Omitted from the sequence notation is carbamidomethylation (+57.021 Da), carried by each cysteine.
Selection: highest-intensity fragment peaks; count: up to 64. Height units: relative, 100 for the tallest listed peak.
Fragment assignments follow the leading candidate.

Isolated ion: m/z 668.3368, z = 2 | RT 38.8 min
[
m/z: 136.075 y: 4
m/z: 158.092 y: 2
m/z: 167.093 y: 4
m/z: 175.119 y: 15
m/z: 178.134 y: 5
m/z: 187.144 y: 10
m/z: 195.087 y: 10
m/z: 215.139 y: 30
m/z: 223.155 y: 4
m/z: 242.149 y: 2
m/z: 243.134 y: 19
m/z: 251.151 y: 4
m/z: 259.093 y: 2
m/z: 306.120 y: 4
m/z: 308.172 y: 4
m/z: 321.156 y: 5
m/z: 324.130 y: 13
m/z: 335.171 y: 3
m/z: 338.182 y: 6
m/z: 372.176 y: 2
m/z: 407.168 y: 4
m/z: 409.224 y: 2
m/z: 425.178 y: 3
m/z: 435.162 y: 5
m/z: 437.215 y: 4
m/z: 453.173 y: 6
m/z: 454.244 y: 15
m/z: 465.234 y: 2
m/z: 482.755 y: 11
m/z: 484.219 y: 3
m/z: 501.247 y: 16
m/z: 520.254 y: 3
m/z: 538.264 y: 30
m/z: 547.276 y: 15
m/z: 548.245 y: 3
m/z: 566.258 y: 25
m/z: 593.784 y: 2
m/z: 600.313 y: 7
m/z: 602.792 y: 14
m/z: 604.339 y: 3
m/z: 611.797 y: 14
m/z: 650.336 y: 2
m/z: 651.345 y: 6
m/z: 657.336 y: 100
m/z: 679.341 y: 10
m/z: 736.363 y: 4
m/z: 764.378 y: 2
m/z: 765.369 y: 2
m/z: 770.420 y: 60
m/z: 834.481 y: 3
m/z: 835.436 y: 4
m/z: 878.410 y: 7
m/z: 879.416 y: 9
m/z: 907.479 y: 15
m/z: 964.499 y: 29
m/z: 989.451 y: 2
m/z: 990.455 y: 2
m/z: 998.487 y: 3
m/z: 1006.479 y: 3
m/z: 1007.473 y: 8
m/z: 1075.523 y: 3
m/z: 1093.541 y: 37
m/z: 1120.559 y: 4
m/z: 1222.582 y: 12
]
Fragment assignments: 175.119 y1 +R | 338.182 y2 +Y | 501.247 y3 +Y | 600.313 y4 +V | 657.336 y5 +G | 770.420 y6 +I | 907.479 y7 +H | 454.244 y7²⁺ | 964.499 y8 +G | 482.755 y8²⁺ | 1093.541 y9 +E | 547.276 y9²⁺ | 1222.582 y10 +E | 611.797 y10²⁺ | 243.134 b2 +IE | 372.176 b3 +E | 566.258 b5 +GH | 679.341 b6 +I | 736.363 b7 +G | 835.436 b8 +V | 998.487 b9 +Y | 158.092 y1-NH3 | 321.156 y2-NH3 | 484.219 y3-NH3 | 1075.523 y9-H2O | 538.264 y9-H2O²⁺ | 602.792 y10-H2O²⁺ | 548.245 b5-H2O | 215.139 a2 | 651.345 a6 | 167.093 int GH-CO | 195.087 int GH | 223.155 int HI-CO | 251.151 int HI | 259.093 int EE | 306.120 int EGH-H2O | 308.172 int GHI | 324.130 int EGH | 437.215 int EGHI | 453.173 int EEGH | 136.075 immonium Y
Sequence: IEEGHIGVYYR 99%
Monoisotopic mass: 1334.6619 Da
Mass error: -2.1 ppm
Intensity explained: 87%
Cleavages seen: 10 of 10
Neutral mass: 1334.659 Da
Order not shown by the fragments: none

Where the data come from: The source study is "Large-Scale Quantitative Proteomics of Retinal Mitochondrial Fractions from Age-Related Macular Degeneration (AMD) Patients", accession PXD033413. Material from Homo sapiens was analysed. The peptides come from proteins digested with trypsin. Run on Orbitrap Fusion Lumos.